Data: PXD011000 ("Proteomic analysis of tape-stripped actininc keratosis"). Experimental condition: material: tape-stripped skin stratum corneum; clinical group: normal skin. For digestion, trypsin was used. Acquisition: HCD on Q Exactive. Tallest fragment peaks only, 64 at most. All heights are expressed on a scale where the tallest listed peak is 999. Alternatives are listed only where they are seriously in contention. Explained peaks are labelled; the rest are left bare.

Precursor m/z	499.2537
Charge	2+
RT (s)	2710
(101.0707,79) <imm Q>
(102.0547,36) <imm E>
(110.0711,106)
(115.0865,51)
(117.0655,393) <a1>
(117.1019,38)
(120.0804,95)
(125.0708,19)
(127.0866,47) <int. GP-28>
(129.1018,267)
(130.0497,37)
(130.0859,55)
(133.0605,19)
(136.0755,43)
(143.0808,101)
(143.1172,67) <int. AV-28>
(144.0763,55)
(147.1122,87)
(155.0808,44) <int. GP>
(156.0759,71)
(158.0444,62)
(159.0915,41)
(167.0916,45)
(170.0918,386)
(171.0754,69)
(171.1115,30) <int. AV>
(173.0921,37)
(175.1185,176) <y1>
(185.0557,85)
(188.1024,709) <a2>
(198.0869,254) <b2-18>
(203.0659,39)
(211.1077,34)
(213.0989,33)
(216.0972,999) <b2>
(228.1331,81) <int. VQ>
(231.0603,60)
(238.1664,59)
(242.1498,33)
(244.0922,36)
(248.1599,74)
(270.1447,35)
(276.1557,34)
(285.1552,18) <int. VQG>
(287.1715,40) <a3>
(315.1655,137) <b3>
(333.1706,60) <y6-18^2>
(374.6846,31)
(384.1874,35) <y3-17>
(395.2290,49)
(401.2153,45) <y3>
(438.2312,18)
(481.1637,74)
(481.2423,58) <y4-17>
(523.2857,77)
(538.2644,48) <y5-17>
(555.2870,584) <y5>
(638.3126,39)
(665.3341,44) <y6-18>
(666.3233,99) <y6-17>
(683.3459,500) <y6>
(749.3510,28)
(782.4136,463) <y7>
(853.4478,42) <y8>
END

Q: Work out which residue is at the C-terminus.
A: R, that is, arginine.

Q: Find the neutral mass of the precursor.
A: First m/z − 1.00728, then × 2: 996.493 Da.

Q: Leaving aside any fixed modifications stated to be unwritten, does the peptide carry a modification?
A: Yes. Modification(s): carbamidomethylation on the N-terminus.

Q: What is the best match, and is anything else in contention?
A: [Carbamidomethyl]-SAVQGPPER (prob. 0.85); else another sequence or form (prob. 0.15)